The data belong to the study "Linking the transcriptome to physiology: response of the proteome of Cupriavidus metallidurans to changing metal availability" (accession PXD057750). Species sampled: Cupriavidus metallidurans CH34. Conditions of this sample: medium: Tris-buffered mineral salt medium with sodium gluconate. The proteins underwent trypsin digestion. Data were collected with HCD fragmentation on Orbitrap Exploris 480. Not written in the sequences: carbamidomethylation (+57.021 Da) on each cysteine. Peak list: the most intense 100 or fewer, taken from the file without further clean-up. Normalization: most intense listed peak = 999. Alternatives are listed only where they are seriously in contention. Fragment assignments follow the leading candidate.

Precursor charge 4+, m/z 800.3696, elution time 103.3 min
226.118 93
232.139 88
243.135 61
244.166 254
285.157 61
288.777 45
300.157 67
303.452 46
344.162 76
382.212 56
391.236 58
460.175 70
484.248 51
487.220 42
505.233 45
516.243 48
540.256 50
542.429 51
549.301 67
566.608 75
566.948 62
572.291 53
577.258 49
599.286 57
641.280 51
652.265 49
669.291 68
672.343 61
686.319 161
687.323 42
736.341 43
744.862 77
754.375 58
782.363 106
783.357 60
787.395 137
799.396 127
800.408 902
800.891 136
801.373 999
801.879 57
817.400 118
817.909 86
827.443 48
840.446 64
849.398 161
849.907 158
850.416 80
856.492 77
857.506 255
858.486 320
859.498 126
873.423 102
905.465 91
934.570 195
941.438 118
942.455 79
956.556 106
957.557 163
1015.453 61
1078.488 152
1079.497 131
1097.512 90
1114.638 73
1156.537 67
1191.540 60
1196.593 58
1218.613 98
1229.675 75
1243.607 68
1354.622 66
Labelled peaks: 244.166 y2, 391.236 y3, 549.301 y5, 941.438 y9, 1078.488 y10, 1354.622 y12, 849.398 y15^2+, 566.608 y15^3+, 686.319 b7, 817.400 y15-CH4SO^2+, 1191.540 y21-H2O^2+, 669.291 b7-NH3, 782.363 b8-NH3, 285.157 int. GNL, 344.162 int. PM[Oxidation]V, 687.323 b7 13C, 849.907 y15^2+ 13C, 850.416 y15^2+ 13C2, 1079.497 y10 13C
Peptide call: LSDAQGNLIEESDEPM[Oxidation]VYLHGGYDGTFPK
Assignment confidence: 90%
Alternatives: none close
Elemental formula: C140H208N34O50S
Precursor error: -0.2 ppm
Bond coverage: 8 of 28
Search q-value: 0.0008
Protein: peptidylprolyl isomerase (slyD, Q1LPG7)
Position in protein: 24-52
Stretches of unproven order: L1-N7, L8-E14, P15-V17, Y18-L19, G21-D24, G25-T26, P28-K29